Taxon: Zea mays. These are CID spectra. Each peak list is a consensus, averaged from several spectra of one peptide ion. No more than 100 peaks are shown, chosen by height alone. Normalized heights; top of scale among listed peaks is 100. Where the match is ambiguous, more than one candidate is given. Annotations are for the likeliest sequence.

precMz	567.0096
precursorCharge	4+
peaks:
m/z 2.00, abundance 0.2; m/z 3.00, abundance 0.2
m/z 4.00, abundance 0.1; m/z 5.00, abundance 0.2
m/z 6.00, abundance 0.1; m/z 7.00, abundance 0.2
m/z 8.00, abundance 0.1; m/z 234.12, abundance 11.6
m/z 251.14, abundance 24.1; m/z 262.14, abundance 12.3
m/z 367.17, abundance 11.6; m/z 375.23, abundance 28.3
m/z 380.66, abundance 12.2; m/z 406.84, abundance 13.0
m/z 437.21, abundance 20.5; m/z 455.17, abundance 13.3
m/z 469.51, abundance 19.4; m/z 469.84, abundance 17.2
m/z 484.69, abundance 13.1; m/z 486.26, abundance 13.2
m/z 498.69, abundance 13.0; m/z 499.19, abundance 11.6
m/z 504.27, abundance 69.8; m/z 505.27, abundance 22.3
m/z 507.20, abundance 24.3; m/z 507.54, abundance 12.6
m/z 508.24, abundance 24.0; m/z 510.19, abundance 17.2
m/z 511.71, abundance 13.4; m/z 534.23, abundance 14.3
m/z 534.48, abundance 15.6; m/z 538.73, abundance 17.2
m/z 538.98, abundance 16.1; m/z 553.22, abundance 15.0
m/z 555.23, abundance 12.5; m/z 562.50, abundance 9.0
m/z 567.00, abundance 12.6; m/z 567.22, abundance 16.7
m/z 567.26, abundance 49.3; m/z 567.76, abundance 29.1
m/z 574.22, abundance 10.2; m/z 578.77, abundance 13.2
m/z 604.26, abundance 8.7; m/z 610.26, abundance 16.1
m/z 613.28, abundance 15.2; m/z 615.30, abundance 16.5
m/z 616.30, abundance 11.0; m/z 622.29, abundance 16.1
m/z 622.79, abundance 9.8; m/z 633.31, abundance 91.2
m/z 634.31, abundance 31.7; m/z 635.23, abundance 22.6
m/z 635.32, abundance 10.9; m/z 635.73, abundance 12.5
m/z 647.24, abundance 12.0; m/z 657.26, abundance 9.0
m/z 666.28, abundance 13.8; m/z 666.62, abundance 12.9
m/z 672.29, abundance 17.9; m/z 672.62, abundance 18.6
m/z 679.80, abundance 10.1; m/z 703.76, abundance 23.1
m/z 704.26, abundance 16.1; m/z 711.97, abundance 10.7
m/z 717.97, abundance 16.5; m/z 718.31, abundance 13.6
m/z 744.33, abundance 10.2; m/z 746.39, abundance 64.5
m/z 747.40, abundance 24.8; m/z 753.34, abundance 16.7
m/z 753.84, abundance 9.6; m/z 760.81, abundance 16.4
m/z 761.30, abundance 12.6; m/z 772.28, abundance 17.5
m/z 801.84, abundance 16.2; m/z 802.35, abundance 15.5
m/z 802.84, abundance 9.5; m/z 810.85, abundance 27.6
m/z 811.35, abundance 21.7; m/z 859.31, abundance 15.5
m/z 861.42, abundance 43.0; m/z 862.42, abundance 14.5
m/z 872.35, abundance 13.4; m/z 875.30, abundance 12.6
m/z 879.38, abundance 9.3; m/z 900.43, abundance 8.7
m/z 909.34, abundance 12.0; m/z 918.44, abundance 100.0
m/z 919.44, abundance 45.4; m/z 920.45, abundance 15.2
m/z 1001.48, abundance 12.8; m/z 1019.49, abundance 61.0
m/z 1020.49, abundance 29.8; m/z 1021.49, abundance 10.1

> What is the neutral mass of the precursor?
Multiplying (m/z − 1.00728) by 4 gives a neutral mass of 2264.009 Da.

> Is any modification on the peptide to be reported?
No modification to report.

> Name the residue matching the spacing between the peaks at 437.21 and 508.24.
The spacing of 71.03 matches alanine (A), whose residue mass is 71.04.

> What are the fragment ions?
b(2) = 251.14, y(2) = 262.14, y(3) = 375.23, b(7)^2+ = 380.66, b(4) = 437.21, y(4)-H2O = 486.26, y(4) = 504.27, y(4) isotope = 505.27, b(14)^3+ = 507.20, b(14)^3+ isotope = 507.54, b(5) = 508.24, b(9)^2+ = 511.71, y(19)^4+ = 538.73, y(19)^4+ isotope = 538.98, b(10)^2+ = 555.23, precursor-H2O^4+ = 562.50, precursor^4+ = 567.00, y(10)^2+ = 578.77, y(16)^3+ = 610.26, y(11)-H2O^2+ = 613.28, y(5)-H2O = 615.30, y(5)-H2O isotope = 616.30, y(11)^2+ = 622.29, y(11)^2+ isotope = 622.79, y(5) = 633.31, y(5) isotope = 634.31, y(5) 2nd isotope = 635.32, y(18)^3+ = 672.29, y(18)^3+ isotope = 672.62, y(12)^2+ = 679.80, y(19)^3+ = 717.97, y(19)^3+ isotope = 718.31, y(13)-H2O^2+ = 744.33, y(6) = 746.39, y(6) isotope = 747.40, y(13)^2+ = 753.34, y(13)^2+ isotope = 753.84, y(14)-H2O^2+ = 801.84, y(14)-H2O^2+ isotope = 802.35, y(14)-H2O^2+ 2nd isotope = 802.84, y(14)^2+ = 810.85, y(14)^2+ isotope = 811.35, y(7) = 861.42, y(7) isotope = 862.42, b(16)-H2O^2+ = 872.35, y(15)^2+ = 879.38, y(8)-H2O = 900.43, y(8) = 918.44, y(8) isotope = 919.44, y(8) 2nd isotope = 920.45, y(9)-H2O = 1001.48, y(9) = 1019.49, y(9) isotope = 1020.49, y(9) 2nd isotope = 1021.49

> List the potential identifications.
LHADAHDFDSHTGDLEEISR (confidence 0.99)